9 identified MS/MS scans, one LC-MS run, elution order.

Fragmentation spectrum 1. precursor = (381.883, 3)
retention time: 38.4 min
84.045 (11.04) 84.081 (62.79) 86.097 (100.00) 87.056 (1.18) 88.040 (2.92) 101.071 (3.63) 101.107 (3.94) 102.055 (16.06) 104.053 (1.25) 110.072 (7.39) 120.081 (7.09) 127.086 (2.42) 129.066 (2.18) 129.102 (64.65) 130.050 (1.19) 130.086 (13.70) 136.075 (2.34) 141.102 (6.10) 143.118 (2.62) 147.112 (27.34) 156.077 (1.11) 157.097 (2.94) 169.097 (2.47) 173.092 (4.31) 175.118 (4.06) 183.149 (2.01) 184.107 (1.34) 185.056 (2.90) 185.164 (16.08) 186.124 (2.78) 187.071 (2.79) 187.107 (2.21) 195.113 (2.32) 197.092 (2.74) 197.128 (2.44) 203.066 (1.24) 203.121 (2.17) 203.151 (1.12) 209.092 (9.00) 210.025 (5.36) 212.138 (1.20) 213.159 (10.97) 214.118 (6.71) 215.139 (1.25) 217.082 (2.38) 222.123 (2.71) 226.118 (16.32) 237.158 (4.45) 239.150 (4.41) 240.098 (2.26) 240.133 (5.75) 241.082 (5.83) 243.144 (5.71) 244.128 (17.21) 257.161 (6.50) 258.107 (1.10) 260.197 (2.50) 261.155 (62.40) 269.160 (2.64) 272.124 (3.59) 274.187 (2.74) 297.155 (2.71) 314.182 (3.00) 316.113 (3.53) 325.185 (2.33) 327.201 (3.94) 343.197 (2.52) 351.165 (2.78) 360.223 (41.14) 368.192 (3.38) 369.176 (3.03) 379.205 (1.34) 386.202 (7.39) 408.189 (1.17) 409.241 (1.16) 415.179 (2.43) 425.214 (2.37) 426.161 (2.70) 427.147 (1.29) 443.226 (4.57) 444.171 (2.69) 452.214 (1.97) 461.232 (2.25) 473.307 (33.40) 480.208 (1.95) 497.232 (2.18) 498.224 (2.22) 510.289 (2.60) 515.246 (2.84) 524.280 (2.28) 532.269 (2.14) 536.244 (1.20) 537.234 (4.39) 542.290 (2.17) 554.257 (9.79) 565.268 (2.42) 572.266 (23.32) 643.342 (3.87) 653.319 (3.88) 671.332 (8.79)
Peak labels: y1 at 147.11; y2 at 261.16; y3 at 360.22; y4 at 473.31; y4^2 at 237.16; b2 at 257.16; b3 at 386.20; b4 at 515.25; b5 at 572.27; b6 at 671.33; y1-H2O at 129.10; y1-NH3 at 130.09; y2-H2O at 243.14; y2-NH3 at 244.13; y3-NH3 at 343.20; b2-H2O at 239.15; b2-NH3 at 240.13; b2-H2O^2 at 120.08; b3-H2O at 368.19; b3-NH3 at 369.18; b4-H2O at 497.23; b5-H2O at 554.26; b6-H2O at 653.32; a1 at 101.11; a6 at 643.34; int GV at 157.10; int VI-CO at 185.16; int VN-CO at 186.12; int EG at 187.07; int VI at 213.16; int VN at 214.12; int QE-H2O at 240.10; int QE at 258.11; int EEG at 316.11; int IVN at 327.20; int EEGV at 415.18; int QEEG at 444.17; immonium E-H2O at 84.05; immonium K-NH3 at 84.08; immonium L/I at 86.10; immonium N at 87.06; immonium Q at 101.07; immonium E at 102.06
Proposed peptide: KQEEGVIVNK, probability 99%
Matched intensity: 79%
Neutral mass: 1142.627 Da

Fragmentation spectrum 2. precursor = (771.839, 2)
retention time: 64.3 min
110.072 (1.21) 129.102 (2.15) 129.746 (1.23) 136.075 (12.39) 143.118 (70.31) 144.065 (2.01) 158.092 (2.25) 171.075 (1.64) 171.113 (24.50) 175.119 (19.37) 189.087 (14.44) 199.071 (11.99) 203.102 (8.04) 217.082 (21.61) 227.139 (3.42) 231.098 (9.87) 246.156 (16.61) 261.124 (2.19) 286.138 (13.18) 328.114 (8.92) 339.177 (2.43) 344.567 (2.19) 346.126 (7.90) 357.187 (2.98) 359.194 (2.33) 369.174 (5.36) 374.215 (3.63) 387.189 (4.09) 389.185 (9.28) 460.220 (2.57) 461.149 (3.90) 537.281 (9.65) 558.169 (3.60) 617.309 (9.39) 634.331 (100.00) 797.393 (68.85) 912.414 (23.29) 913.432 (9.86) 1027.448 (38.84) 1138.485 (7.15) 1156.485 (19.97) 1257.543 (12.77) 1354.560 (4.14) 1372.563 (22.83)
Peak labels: y1 at 175.12; y2 at 246.16; y3 at 374.22; y4 at 537.28; y5 at 634.33; y6 at 797.39; y7 at 912.41; y8 at 1027.45; y9 at 1156.49; y10 at 1257.54; y11 at 1372.56; b2 at 171.11; b3 at 286.14; b4 at 387.19; y1-NH3 at 158.09; y3-NH3 at 357.19; y5-NH3 at 617.31; y9-H2O at 1138.49; y11-H2O at 1354.56; b4-H2O at 369.17; a2 at 143.12; a4 at 359.19; int DT-CO at 189.09; int DT-H2O at 199.07; int TE-CO at 203.10; int DT at 217.08; int TE at 231.10; int YP at 261.12; int DTE-H2O at 328.11; int DTE at 346.13; int PYQ at 389.19; int PYQA at 460.22; int DTED at 461.15; immonium Y at 136.08
Proposed peptide: GIDTEDDYPYQAR, probability 99%
Matched intensity: 95%
Species: Glycine max
Neutral mass: 1541.663 Da

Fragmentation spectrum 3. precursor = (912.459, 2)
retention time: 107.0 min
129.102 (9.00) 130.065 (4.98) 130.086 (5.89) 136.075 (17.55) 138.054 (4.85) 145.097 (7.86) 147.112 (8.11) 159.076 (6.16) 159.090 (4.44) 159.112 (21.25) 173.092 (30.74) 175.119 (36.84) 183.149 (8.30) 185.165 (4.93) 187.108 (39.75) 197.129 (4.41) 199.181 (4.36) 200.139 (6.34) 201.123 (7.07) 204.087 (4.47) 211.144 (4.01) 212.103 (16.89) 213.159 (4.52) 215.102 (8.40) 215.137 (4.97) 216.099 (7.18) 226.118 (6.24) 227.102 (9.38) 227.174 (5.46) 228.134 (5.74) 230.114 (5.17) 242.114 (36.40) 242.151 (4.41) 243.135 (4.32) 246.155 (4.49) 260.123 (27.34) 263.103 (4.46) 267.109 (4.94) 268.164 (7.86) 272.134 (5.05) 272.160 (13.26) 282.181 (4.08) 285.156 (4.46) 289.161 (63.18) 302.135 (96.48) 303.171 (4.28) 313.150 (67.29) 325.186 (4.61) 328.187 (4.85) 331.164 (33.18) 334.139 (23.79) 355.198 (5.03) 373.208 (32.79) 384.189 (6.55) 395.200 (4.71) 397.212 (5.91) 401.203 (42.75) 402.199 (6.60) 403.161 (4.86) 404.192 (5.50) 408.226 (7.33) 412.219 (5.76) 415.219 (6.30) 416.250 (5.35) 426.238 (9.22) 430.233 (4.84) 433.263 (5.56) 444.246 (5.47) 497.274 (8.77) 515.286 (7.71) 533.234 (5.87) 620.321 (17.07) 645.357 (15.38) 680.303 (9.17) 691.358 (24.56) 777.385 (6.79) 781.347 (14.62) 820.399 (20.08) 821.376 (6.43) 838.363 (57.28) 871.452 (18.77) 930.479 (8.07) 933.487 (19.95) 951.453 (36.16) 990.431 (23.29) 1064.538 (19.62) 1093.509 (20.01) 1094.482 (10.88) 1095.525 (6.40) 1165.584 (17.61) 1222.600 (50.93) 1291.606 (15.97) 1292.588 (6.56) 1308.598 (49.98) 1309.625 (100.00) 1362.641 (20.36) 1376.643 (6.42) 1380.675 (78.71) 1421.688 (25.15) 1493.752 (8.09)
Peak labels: y1 at 175.12; y2 at 289.16; y3 at 404.19; y4 at 533.23; y5 at 680.30; y6 at 781.35; y7 at 838.36; y8 at 951.45; y9 at 1064.54; y10 at 1165.58; y11 at 1222.60; y12 at 1309.63; y13 at 1380.68; y14 at 1493.75; b2 at 173.09; b3 at 260.12; b4 at 331.16; b5 at 444.25; b6 at 515.29; y2-NH3 at 272.13; y12-H2O at 1291.61; b3-H2O at 242.11; b4-H2O at 313.15; b5-H2O at 426.24; b6-H2O at 497.27; a2 at 145.10; a5 at 416.25; int AS at 159.08; int TL-H2O at 197.13; int LL-CO at 199.18; int ASA-H2O at 212.10; int TL at 215.14; int ASG at 216.10; int LL at 227.17; int ASA at 230.11; int SAI at 272.16
Proposed peptide: TASAIASGTLLGTFEDNR, probability 99%
Matched intensity: 51%
Species: Glycine max
Neutral mass: 1822.903 Da

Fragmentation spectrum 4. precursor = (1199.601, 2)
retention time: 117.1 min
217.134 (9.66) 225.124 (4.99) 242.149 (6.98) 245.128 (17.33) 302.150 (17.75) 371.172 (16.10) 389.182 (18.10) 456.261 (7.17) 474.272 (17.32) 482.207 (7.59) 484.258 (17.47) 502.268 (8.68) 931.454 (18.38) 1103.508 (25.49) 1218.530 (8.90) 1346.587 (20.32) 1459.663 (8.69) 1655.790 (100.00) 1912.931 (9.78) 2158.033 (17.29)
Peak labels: y7 at 931.45; y9 at 1103.51; y10 at 1218.53; y11 at 1346.59; y12 at 1459.66; y14 at 1655.79; y17 at 1912.93; b2 at 242.15; b2-NH3 at 225.12; int PF-CO at 217.13; int PF at 245.13; int PFG at 302.15; int PFGS at 389.18; int PFGSL at 502.27
Proposed peptide: LQPFGSLPVIQDGDYTLYESR, probability 90%
Matched intensity: 77%
Neutral mass: 2397.187 Da

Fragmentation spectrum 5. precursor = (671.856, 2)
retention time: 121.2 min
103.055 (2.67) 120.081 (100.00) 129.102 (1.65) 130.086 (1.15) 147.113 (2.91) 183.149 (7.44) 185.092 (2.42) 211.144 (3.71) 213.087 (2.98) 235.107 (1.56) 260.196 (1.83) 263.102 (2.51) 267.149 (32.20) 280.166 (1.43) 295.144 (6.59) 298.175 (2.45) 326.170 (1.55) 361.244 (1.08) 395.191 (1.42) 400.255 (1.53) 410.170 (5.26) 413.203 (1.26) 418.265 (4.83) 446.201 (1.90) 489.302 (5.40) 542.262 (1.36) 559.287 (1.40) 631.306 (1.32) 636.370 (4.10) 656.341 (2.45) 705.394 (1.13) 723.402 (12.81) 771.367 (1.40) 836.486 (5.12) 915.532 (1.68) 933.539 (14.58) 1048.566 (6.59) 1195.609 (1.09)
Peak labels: y1 at 147.11; y2 at 260.20; y3 at 361.24; y4 at 418.27; y5 at 489.30; y6 at 636.37; y7 at 723.40; y8 at 836.49; y9 at 933.54; y10 at 1048.57; b2 at 295.14; b3 at 410.17; y1-H2O at 129.10; y1-NH3 at 130.09; y4-H2O at 400.26; y7-H2O at 705.39; y9-H2O at 915.53; a2 at 267.15; int PL-CO at 183.15; int DP-CO at 185.09; int PL at 211.14; int DP at 213.09; int SF at 235.11; int FD at 263.10; int PLS-H2O at 280.17; int PLS at 298.18; int DPL at 326.17; int DPLS at 413.20; immonium F at 120.08
Proposed peptide: FFDPLSFAGTIK, probability 99%
Matched intensity: 94%
Neutral mass: 1341.697 Da

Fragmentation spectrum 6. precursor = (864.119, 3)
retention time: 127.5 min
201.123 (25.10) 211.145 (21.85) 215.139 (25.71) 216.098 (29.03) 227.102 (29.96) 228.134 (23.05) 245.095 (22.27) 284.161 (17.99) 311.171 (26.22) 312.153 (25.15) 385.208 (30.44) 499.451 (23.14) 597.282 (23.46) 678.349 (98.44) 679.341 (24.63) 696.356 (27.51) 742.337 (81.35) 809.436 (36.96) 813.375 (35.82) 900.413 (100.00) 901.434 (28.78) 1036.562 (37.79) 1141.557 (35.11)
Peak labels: y6 at 742.34; y7 at 813.38; y8 at 900.41; y11 at 1141.56; b4 at 385.21; b6 at 597.28; b7 at 696.36; b8 at 809.44; b10 at 1036.56; b7-H2O at 678.35; int IS at 201.12; int SQ at 216.10; int VQ at 228.13; int PM[+15.9949] at 245.10; int PDV at 312.15
Proposed peptide: VGLDPDVLVQVVSQGAISAPM[+15.9949]YSTK, probability 90%
Matched intensity: 76%
Species: Glycine max
Neutral mass: 2589.335 Da

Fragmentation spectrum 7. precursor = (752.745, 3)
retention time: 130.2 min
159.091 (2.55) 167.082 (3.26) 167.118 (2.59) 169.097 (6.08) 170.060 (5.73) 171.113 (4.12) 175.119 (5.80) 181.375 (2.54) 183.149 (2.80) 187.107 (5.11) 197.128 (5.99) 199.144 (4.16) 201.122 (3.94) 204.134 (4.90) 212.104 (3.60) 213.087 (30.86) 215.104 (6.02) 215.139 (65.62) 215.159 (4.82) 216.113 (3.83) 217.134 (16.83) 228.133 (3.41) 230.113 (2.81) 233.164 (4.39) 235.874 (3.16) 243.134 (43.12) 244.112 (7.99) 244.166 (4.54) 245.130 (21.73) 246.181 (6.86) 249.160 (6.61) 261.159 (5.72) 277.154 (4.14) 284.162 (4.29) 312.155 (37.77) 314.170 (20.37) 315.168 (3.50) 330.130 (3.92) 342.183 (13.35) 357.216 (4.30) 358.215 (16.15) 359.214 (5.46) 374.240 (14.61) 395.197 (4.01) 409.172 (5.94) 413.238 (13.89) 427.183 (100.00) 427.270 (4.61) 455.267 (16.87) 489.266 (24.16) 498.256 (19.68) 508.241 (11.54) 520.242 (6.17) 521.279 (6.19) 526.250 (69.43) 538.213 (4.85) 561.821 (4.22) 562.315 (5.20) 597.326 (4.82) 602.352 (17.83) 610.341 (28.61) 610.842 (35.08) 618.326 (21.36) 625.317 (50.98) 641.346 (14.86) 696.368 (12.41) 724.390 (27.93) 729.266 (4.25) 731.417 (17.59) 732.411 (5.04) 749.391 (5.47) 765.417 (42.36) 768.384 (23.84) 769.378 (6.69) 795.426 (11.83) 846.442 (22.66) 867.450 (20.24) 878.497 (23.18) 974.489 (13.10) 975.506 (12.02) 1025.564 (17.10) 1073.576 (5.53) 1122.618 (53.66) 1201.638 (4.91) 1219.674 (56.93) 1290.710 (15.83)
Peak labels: y2 at 246.18; y3 at 374.24; y4 at 489.27; y5 at 602.35; y6 at 765.42; y7 at 878.50; y8 at 1025.56; y9 at 1122.62; y9^2 at 561.82; y10 at 1219.67; y10^2 at 610.34; y11 at 1290.71; b2 at 243.13; b7 at 768.38; b8 at 867.45; y3-NH3 at 357.22; a2 at 215.14; int PDV at 312.16; int VDV at 314.17; int DVD at 330.13; int PPF at 342.18; int PFL at 358.22; int VDVV at 413.24; int PDVD at 427.18; int PPFL at 455.27; int YIDQ at 520.24; int PFLY at 521.28; int PDVDV at 526.25; int PPFLY at 618.33; int PDVDVV at 625.32; int PPFLYI at 731.42; int PFLYID at 749.39; y10^2 13C at 610.84
Proposed peptide: LEPDVDVVVAPPFLYIDQVK, probability 99%
Matched intensity: 69%
Neutral mass: 2255.213 Da

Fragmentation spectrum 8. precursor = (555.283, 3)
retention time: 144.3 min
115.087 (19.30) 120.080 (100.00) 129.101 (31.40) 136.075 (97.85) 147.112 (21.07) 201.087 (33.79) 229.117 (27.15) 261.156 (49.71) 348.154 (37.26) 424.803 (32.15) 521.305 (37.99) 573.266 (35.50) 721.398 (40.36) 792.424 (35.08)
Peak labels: y1 at 147.11; y2 at 261.16; y4 at 521.31; y6 at 721.40; y7 at 792.42; b6 at 573.27; y1-H2O at 129.10; int EA at 201.09; int VE at 229.12; int AEF at 348.15; immonium F at 120.08
Proposed peptide: MGLEAAVEAAAEFLNK, probability 90%
Matched intensity: 75%
Neutral mass: 1662.827 Da

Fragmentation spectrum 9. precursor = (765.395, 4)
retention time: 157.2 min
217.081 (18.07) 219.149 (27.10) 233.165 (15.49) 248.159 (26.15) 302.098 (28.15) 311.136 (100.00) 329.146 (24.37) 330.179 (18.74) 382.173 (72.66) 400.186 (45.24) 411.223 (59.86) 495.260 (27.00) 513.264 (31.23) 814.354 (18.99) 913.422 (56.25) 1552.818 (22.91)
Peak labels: y2 at 248.16; y3 at 411.22; y13 at 1552.82; b3 at 329.15; b5 at 513.26; b8 at 814.35; b9 at 913.42; b3-H2O at 311.14; b4-H2O at 382.17; b5-H2O at 495.26; int SE at 217.08; int ADD at 302.10
Proposed peptide: EAQAIADDVFSLFVSEEVDKVELLYTK, probability 90%
Matched intensity: 82%
Neutral mass: 3057.551 Da

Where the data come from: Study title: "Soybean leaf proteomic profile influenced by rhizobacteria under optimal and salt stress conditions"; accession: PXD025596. Taxon: Glycine max. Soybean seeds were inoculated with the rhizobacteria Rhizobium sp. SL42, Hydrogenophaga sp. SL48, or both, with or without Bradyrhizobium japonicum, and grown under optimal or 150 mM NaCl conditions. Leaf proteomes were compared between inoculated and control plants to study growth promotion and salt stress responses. Leaf protein extracted with a plant total protein kit after methanol/acetone washes, tryptic digestion, shotgun LC-MS/MS on Orbitrap, Mascot search against soybean RefSeq. Experimental condition: material: leaf; setting: growth chamber, vermiculite; time: 28 days after planting. The digesting enzyme was trypsin. Instrument | Q Exactive HF.